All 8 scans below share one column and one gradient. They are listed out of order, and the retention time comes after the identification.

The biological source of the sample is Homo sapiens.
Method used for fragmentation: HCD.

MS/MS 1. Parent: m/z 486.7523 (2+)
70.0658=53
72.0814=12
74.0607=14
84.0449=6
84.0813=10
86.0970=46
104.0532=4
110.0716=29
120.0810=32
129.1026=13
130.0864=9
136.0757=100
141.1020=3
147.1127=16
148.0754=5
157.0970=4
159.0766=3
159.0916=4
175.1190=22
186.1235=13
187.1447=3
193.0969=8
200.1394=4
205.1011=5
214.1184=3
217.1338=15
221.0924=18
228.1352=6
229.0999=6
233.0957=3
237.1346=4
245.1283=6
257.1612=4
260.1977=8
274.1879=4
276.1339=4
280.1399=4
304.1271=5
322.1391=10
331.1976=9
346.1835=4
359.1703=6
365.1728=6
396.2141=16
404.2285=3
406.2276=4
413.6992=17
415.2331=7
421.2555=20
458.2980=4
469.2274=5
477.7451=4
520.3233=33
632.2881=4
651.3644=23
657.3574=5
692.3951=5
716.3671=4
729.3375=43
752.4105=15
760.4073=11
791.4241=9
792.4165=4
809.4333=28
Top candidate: YGTMVFVR
Certainty: 0.99
Other candidates: none close
Peak annotations:
70.0658=53 (unknown)
72.0814=12 (imm V)
74.0607=14 (imm T)
84.0449=6 (unknown)
84.0813=10 (unknown)
86.0970=46 (unknown)
104.0532=4 (imm M)
110.0716=29 (unknown)
120.0810=32 (imm F)
129.1026=13 (unknown)
130.0864=9 (unknown)
136.0757=100 (imm Y)
141.1020=3 (unknown)
147.1127=16 (unknown)
148.0754=5 (unknown)
157.0970=4 (unknown)
159.0766=3 (internal GT)
159.0916=4 (unknown)
175.1190=22 (y1)
186.1235=13 (unknown)
187.1447=3 (unknown)
193.0969=8 (a2)
200.1394=4 (unknown)
205.1011=5 (internal TM-CO)
214.1184=3 (unknown)
217.1338=15 (unknown)
221.0924=18 (b2)
228.1352=6 (unknown)
229.0999=6 (unknown)
233.0957=3 (internal TM)
237.1346=4 (unknown)
245.1283=6 (unknown)
257.1612=4 (y2-NH3)
260.1977=8 (unknown)
274.1879=4 (y2)
276.1339=4 (unknown)
280.1399=4 (unknown)
304.1271=5 (b3-H2O)
322.1391=10 (b3)
331.1976=9 (unknown)
346.1835=4 (unknown)
359.1703=6 (unknown)
365.1728=6 (unknown)
396.2141=16 (y7-H2O++)
404.2285=3 (y3-NH3)
406.2276=4 (unknown)
413.6992=17 (unknown)
415.2331=7 (unknown)
421.2555=20 (y3)
458.2980=4 (unknown)
469.2274=5 (unknown)
477.7451=4 (p-H2O++)
520.3233=33 (y4)
632.2881=4 (unknown)
651.3644=23 (y5)
657.3574=5 (unknown)
692.3951=5 (unknown)
716.3671=4 (unknown)
729.3375=43 (unknown)
752.4105=15 (y6)
760.4073=11 (unknown)
791.4241=9 (y7-H2O)
792.4165=4 (unknown)
809.4333=28 (y7)
Retention time: 28.2 min

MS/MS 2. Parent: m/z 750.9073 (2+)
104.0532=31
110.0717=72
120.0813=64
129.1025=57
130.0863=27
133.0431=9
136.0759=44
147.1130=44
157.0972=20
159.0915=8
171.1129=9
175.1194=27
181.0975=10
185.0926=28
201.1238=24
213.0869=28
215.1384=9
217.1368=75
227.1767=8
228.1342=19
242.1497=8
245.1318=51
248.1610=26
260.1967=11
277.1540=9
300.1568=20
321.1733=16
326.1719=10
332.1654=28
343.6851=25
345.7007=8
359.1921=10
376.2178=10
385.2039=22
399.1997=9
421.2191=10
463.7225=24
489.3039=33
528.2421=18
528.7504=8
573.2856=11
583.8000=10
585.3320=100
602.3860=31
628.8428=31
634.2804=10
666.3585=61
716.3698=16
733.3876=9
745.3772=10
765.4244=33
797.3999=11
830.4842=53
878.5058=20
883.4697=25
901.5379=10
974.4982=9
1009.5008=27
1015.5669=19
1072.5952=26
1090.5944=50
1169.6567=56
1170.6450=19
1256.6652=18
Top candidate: MLSPGNADILIQTK
Certainty: 0.99
Other candidates: none close
Peak annotations:
104.0532=31 (imm M)
110.0717=72 (unknown)
120.0813=64 (unknown)
129.1025=57 (y1-H2O)
130.0863=27 (y1-NH3)
133.0431=9 (unknown)
136.0759=44 (unknown)
147.1130=44 (y1)
157.0972=20 (internal SP-CO)
159.0915=8 (unknown)
171.1129=9 (unknown)
175.1194=27 (unknown)
181.0975=10 (unknown)
185.0926=28 (internal SP)
201.1238=24 (internal LS)
213.0869=28 (unknown)
215.1384=9 (unknown)
217.1368=75 (a2)
227.1767=8 (internal IL)
228.1342=19 (unknown)
242.1497=8 (internal IQ)
245.1318=51 (b2)
248.1610=26 (y2)
260.1967=11 (unknown)
277.1540=9 (unknown)
300.1568=20 (internal ADI)
321.1733=16 (unknown)
326.1719=10 (unknown)
332.1654=28 (b3)
343.6851=25 (unknown)
345.7007=8 (unknown)
359.1921=10 (y3-NH3)
376.2178=10 (y3)
385.2039=22 (unknown)
399.1997=9 (unknown)
421.2191=10 (unknown)
463.7225=24 (unknown)
489.3039=33 (y4)
528.2421=18 (unknown)
528.7504=8 (unknown)
573.2856=11 (unknown)
583.8000=10 (unknown)
585.3320=100 (y11++)
602.3860=31 (y5)
628.8428=31 (y12++)
634.2804=10 (unknown)
666.3585=61 (unknown)
716.3698=16 (unknown)
733.3876=9 (unknown)
745.3772=10 (unknown)
765.4244=33 (unknown)
797.3999=11 (unknown)
830.4842=53 (y7)
878.5058=20 (unknown)
883.4697=25 (unknown)
901.5379=10 (y8)
974.4982=9 (unknown)
1009.5008=27 (unknown)
1015.5669=19 (y9)
1072.5952=26 (y10)
1090.5944=50 (unknown)
1169.6567=56 (y11)
1170.6450=19 (unknown)
1256.6652=18 (y12)
Retention time: 33.7 min

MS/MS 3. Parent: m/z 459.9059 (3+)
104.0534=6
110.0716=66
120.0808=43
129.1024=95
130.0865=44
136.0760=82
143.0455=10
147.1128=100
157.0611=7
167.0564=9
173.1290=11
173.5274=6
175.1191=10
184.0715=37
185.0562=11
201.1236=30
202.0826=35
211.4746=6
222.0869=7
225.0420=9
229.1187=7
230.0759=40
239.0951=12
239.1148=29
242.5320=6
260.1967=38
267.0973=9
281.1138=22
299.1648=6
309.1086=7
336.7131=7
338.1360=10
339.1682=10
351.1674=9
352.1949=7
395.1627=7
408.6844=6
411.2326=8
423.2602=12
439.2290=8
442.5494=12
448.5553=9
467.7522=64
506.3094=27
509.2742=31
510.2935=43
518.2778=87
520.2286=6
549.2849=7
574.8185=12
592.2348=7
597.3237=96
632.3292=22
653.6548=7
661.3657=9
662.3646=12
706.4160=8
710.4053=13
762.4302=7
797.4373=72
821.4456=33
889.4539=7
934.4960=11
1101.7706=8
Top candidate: NDLTHSLSSYLK
Certainty: 0.99
Other candidates: none close
Peak annotations:
104.0534=6 (unknown)
110.0716=66 (imm H)
120.0808=43 (unknown)
129.1024=95 (y1-H2O)
130.0865=44 (y1-NH3)
136.0760=82 (imm Y)
143.0455=10 (unknown)
147.1128=100 (y1)
157.0611=7 (unknown)
167.0564=9 (unknown)
173.1290=11 (internal SL-CO)
173.5274=6 (unknown)
175.1191=10 (unknown)
184.0715=37 (unknown)
185.0562=11 (unknown)
201.1236=30 (internal SL)
202.0826=35 (a2)
211.4746=6 (unknown)
222.0869=7 (unknown)
225.0420=9 (unknown)
229.1187=7 (internal DL)
230.0759=40 (b2)
239.0951=12 (unknown)
239.1148=29 (internal TH)
242.5320=6 (unknown)
260.1967=38 (y2)
267.0973=9 (unknown)
281.1138=22 (unknown)
299.1648=6 (y5++)
309.1086=7 (unknown)
336.7131=7 (unknown)
338.1360=10 (internal SSY)
339.1682=10 (unknown)
351.1674=9 (unknown)
352.1949=7 (internal LTH)
395.1627=7 (unknown)
408.6844=6 (unknown)
411.2326=8 (unknown)
423.2602=12 (y3)
439.2290=8 (internal LTHS)
442.5494=12 (unknown)
448.5553=9 (unknown)
467.7522=64 (y8++)
506.3094=27 (unknown)
509.2742=31 (y9-H2O++)
510.2935=43 (y4)
518.2778=87 (y9++)
520.2286=6 (unknown)
549.2849=7 (unknown)
574.8185=12 (y10++)
592.2348=7 (unknown)
597.3237=96 (y5)
632.3292=22 (y11++)
653.6548=7 (unknown)
661.3657=9 (unknown)
662.3646=12 (unknown)
706.4160=8 (unknown)
710.4053=13 (y6)
762.4302=7 (unknown)
797.4373=72 (y7)
821.4456=33 (unknown)
889.4539=7 (unknown)
934.4960=11 (y8)
1101.7706=8 (unknown)
Retention time: 32.4 min

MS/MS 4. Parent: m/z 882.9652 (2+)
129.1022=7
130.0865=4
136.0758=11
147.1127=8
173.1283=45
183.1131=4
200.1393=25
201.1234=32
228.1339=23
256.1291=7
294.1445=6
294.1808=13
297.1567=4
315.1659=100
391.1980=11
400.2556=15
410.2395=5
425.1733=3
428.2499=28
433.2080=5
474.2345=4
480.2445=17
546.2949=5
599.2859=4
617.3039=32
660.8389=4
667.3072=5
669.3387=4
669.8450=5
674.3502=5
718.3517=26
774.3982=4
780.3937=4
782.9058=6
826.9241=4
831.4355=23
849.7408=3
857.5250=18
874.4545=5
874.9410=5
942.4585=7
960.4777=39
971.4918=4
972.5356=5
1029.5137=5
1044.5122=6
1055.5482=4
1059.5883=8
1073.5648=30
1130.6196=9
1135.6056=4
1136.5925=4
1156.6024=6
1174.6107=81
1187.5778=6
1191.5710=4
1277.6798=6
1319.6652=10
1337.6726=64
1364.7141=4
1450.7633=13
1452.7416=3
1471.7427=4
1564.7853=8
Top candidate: SINLYTIELTHGEFK
Certainty: 0.99
Other candidates: none close
Peak annotations:
129.1022=7 (y1-H2O)
130.0865=4 (y1-NH3)
136.0758=11 (imm Y)
147.1127=8 (y1)
173.1283=45 (a2)
183.1131=4 (b2-H2O)
200.1393=25 (internal IN-CO)
201.1234=32 (b2)
228.1339=23 (internal IN)
256.1291=7 (unknown)
294.1445=6 (unknown)
294.1808=13 (y2)
297.1567=4 (b3-H2O)
315.1659=100 (b3)
391.1980=11 (internal NLY)
400.2556=15 (a4)
410.2395=5 (b4-H2O)
425.1733=3 (unknown)
428.2499=28 (b4)
433.2080=5 (unknown)
474.2345=4 (unknown)
480.2445=17 (y4)
546.2949=5 (unknown)
599.2859=4 (unknown)
617.3039=32 (y5)
660.8389=4 (unknown)
667.3072=5 (unknown)
669.3387=4 (y11++)
669.8450=5 (y11++ iso1)
674.3502=5 (b6-H2O)
718.3517=26 (y6)
774.3982=4 (unknown)
780.3937=4 (unknown)
782.9058=6 (y13++)
826.9241=4 (unknown)
831.4355=23 (y7)
849.7408=3 (unknown)
857.5250=18 (unknown)
874.4545=5 (p-NH3++)
874.9410=5 (unknown)
942.4585=7 (y8-H2O)
960.4777=39 (y8)
971.4918=4 (unknown)
972.5356=5 (unknown)
1029.5137=5 (unknown)
1044.5122=6 (unknown)
1055.5482=4 (y9-H2O)
1059.5883=8 (unknown)
1073.5648=30 (y9)
1130.6196=9 (unknown)
1135.6056=4 (unknown)
1136.5925=4 (unknown)
1156.6024=6 (y10-H2O)
1174.6107=81 (y10)
1187.5778=6 (unknown)
1191.5710=4 (unknown)
1277.6798=6 (unknown)
1319.6652=10 (y11-H2O)
1337.6726=64 (y11)
1364.7141=4 (unknown)
1450.7633=13 (y12)
1452.7416=3 (unknown)
1471.7427=4 (b13)
1564.7853=8 (unknown)
Retention time: 37.5 min

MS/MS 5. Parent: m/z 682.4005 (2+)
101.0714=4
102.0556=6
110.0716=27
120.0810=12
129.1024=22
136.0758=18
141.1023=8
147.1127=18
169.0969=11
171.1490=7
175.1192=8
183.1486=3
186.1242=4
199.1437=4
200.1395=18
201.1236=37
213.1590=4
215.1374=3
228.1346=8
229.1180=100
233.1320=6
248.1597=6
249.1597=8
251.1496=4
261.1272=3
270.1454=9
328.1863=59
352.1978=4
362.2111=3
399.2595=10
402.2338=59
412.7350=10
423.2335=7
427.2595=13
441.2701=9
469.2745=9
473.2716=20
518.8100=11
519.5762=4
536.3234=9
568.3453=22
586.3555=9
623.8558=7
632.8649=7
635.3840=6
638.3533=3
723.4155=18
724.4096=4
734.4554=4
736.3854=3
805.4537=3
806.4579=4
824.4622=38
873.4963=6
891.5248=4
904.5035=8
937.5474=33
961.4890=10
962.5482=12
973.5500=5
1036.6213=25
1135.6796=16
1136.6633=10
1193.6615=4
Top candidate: VEVVITHLAPGTK
Certainty: 0.99
Other candidates: none close
Peak annotations:
101.0714=4 (unknown)
102.0556=6 (imm E)
110.0716=27 (imm H)
120.0810=12 (unknown)
129.1024=22 (y1-H2O)
136.0758=18 (unknown)
141.1023=8 (internal AP-CO)
147.1127=18 (y1)
169.0969=11 (internal AP)
171.1490=7 (internal VV-CO)
175.1192=8 (unknown)
183.1486=3 (unknown)
186.1242=4 (unknown)
199.1437=4 (internal VV)
200.1395=18 (unknown)
201.1236=37 (a2)
213.1590=4 (internal VI)
215.1374=3 (internal IT)
228.1346=8 (unknown)
229.1180=100 (b2)
233.1320=6 (unknown)
248.1597=6 (y2)
249.1597=8 (unknown)
251.1496=4 (internal HL)
261.1272=3 (unknown)
270.1454=9 (unknown)
328.1863=59 (b3)
352.1978=4 (internal ITH)
362.2111=3 (y7++)
399.2595=10 (a4)
402.2338=59 (y4)
412.7350=10 (y8++)
423.2335=7 (internal THLA)
427.2595=13 (b4)
441.2701=9 (internal EVVI)
469.2745=9 (y9++)
473.2716=20 (y5)
518.8100=11 (y10++)
519.5762=4 (unknown)
536.3234=9 (unknown)
568.3453=22 (y11++)
586.3555=9 (y6)
623.8558=7 (y12-H2O++)
632.8649=7 (y12++)
635.3840=6 (unknown)
638.3533=3 (unknown)
723.4155=18 (y7)
724.4096=4 (unknown)
734.4554=4 (unknown)
736.3854=3 (unknown)
805.4537=3 (unknown)
806.4579=4 (y8-H2O)
824.4622=38 (y8)
873.4963=6 (unknown)
891.5248=4 (b8)
904.5035=8 (unknown)
937.5474=33 (y9)
961.4890=10 (unknown)
962.5482=12 (unknown)
973.5500=5 (unknown)
1036.6213=25 (y10)
1135.6796=16 (y11)
1136.6633=10 (unknown)
1193.6615=4 (unknown)
Retention time: 25.6 min

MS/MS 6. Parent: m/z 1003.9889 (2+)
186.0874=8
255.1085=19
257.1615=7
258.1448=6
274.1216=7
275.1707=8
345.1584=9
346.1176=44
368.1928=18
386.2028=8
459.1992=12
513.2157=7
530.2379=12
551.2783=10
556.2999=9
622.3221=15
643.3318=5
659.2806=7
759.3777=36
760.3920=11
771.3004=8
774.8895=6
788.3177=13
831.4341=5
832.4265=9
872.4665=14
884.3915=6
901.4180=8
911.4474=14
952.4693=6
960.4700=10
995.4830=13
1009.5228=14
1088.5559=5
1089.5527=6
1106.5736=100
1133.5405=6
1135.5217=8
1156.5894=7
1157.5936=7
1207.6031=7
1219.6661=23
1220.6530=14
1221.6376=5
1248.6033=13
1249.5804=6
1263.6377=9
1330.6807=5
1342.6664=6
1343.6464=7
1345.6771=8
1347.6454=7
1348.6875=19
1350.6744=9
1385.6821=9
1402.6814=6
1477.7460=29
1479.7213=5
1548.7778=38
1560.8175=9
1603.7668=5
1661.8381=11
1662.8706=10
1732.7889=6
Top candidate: NAC(+57.02)LAEELPHIHAFEQK
Certainty: 0.99
Other candidates: none close
Peak annotations:
186.0874=8 (b2)
255.1085=19 (unknown)
257.1615=7 (y2-H2O)
258.1448=6 (y2-NH3)
274.1216=7 (internal C(+57.02)L)
275.1707=8 (y2)
345.1584=9 (internal AC(+57.02)L)
346.1176=44 (b3)
368.1928=18 (unknown)
386.2028=8 (y3-H2O)
459.1992=12 (b4)
513.2157=7 (b5-NH3)
530.2379=12 (b5)
551.2783=10 (y4)
556.2999=9 (internal PHIHA)
622.3221=15 (y5)
643.3318=5 (unknown)
659.2806=7 (b6)
759.3777=36 (y6)
760.3920=11 (unknown)
771.3004=8 (b7-NH3)
774.8895=6 (y13++)
788.3177=13 (b7)
831.4341=5 (y14++)
832.4265=9 (unknown)
872.4665=14 (y7)
884.3915=6 (b8-NH3)
901.4180=8 (b8)
911.4474=14 (y15++)
952.4693=6 (unknown)
960.4700=10 (unknown)
995.4830=13 (p-NH3++)
1009.5228=14 (y8)
1088.5559=5 (y9-H2O)
1089.5527=6 (y9-NH3)
1106.5736=100 (y9)
1133.5405=6 (unknown)
1135.5217=8 (b10)
1156.5894=7 (unknown)
1157.5936=7 (unknown)
1207.6031=7 (unknown)
1219.6661=23 (y10)
1220.6530=14 (unknown)
1221.6376=5 (unknown)
1248.6033=13 (b11)
1249.5804=6 (unknown)
1263.6377=9 (unknown)
1330.6807=5 (y11-H2O)
1342.6664=6 (unknown)
1343.6464=7 (unknown)
1345.6771=8 (unknown)
1347.6454=7 (unknown)
1348.6875=19 (y11)
1350.6744=9 (unknown)
1385.6821=9 (b12)
1402.6814=6 (unknown)
1477.7460=29 (y12)
1479.7213=5 (unknown)
1548.7778=38 (y13)
1560.8175=9 (unknown)
1603.7668=5 (b14)
1661.8381=11 (y14)
1662.8706=10 (unknown)
1732.7889=6 (b15)
Retention time: 35.5 min

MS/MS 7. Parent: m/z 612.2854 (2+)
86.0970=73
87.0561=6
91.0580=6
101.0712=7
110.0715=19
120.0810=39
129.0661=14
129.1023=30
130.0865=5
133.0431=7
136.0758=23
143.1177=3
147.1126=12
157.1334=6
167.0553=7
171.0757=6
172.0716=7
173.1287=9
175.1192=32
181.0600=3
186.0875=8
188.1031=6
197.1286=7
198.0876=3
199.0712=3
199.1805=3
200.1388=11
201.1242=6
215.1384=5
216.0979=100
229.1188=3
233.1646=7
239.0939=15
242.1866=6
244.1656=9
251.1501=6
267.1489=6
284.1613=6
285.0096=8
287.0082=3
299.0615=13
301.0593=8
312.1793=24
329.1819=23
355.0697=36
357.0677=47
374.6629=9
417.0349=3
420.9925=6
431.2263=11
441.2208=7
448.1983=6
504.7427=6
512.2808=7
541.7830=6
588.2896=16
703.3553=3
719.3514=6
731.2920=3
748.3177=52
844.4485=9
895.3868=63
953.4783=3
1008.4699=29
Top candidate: TNLFC(+57.02)FEHR
Certainty: 0.99
Other candidates: none close
Peak annotations:
86.0970=73 (imm L/I)
87.0561=6 (imm N)
91.0580=6 (unknown)
101.0712=7 (unknown)
110.0715=19 (imm H)
120.0810=39 (imm F)
129.0661=14 (unknown)
129.1023=30 (unknown)
130.0865=5 (unknown)
133.0431=7 (imm C(cam))
136.0758=23 (unknown)
143.1177=3 (unknown)
147.1126=12 (unknown)
157.1334=6 (unknown)
167.0553=7 (unknown)
171.0757=6 (unknown)
172.0716=7 (unknown)
173.1287=9 (unknown)
175.1192=32 (y1)
181.0600=3 (unknown)
186.0875=8 (unknown)
188.1031=6 (a2)
197.1286=7 (unknown)
198.0876=3 (b2-H2O)
199.0712=3 (b2-NH3)
199.1805=3 (unknown)
200.1388=11 (unknown)
201.1242=6 (unknown)
215.1384=5 (unknown)
216.0979=100 (b2)
229.1188=3 (unknown)
233.1646=7 (unknown)
239.0939=15 (unknown)
242.1866=6 (unknown)
244.1656=9 (unknown)
251.1501=6 (unknown)
267.1489=6 (unknown)
284.1613=6 (unknown)
285.0096=8 (unknown)
287.0082=3 (unknown)
299.0615=13 (unknown)
301.0593=8 (unknown)
312.1793=24 (y2)
329.1819=23 (b3)
355.0697=36 (unknown)
357.0677=47 (unknown)
374.6629=9 (y5++)
417.0349=3 (unknown)
420.9925=6 (unknown)
431.2263=11 (unknown)
441.2208=7 (y3)
448.1983=6 (y6++)
504.7427=6 (y7++)
512.2808=7 (unknown)
541.7830=6 (unknown)
588.2896=16 (y4)
703.3553=3 (unknown)
719.3514=6 (unknown)
731.2920=3 (y5-NH3)
748.3177=52 (y5)
844.4485=9 (unknown)
895.3868=63 (y6)
953.4783=3 (unknown)
1008.4699=29 (y7)
Retention time: 28.9 min

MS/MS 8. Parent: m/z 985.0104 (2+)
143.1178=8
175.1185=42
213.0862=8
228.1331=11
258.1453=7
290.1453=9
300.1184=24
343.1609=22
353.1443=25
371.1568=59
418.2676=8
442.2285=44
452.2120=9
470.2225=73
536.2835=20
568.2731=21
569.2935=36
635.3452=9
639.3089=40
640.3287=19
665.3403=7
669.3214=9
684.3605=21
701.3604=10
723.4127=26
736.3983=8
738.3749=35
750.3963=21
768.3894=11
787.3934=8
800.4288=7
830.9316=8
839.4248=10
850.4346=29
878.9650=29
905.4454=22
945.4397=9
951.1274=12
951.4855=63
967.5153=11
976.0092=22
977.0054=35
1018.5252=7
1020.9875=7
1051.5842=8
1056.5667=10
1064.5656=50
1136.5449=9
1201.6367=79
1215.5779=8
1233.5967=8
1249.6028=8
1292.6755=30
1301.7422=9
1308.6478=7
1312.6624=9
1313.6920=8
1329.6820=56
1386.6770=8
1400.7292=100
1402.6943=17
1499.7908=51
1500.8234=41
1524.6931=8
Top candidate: PDSAVVAQHLTNTVFVDR
Certainty: 0.99
Other candidates: none close
Peak annotations:
143.1178=8 (unknown)
175.1185=42 (y1)
213.0862=8 (b2)
228.1331=11 (unknown)
258.1453=7 (internal SAV)
290.1453=9 (y2)
300.1184=24 (b3)
343.1609=22 (a4)
353.1443=25 (b4-H2O)
371.1568=59 (b4)
418.2676=8 (unknown)
442.2285=44 (a5)
452.2120=9 (b5-H2O)
470.2225=73 (b5)
536.2835=20 (y4)
568.2731=21 (unknown)
569.2935=36 (b6)
635.3452=9 (y5)
639.3089=40 (unknown)
640.3287=19 (b7)
665.3403=7 (y11++)
669.3214=9 (unknown)
684.3605=21 (unknown)
701.3604=10 (unknown)
723.4127=26 (unknown)
736.3983=8 (y6)
738.3749=35 (unknown)
750.3963=21 (y13++)
768.3894=11 (b8)
787.3934=8 (unknown)
800.4288=7 (unknown)
830.9316=8 (unknown)
839.4248=10 (unknown)
850.4346=29 (y7)
878.9650=29 (y16++)
905.4454=22 (b9)
945.4397=9 (unknown)
951.1274=12 (unknown)
951.4855=63 (y8)
967.5153=11 (unknown)
976.0092=22 (p-H2O++)
977.0054=35 (unknown)
1018.5252=7 (b10)
1020.9875=7 (unknown)
1051.5842=8 (unknown)
1056.5667=10 (unknown)
1064.5656=50 (y9)
1136.5449=9 (unknown)
1201.6367=79 (y10)
1215.5779=8 (unknown)
1233.5967=8 (unknown)
1249.6028=8 (unknown)
1292.6755=30 (unknown)
1301.7422=9 (unknown)
1308.6478=7 (unknown)
1312.6624=9 (y11-NH3)
1313.6920=8 (unknown)
1329.6820=56 (y11)
1386.6770=8 (unknown)
1400.7292=100 (y12)
1402.6943=17 (unknown)
1499.7908=51 (y13)
1500.8234=41 (unknown)
1524.6931=8 (unknown)
Retention time: 32.9 min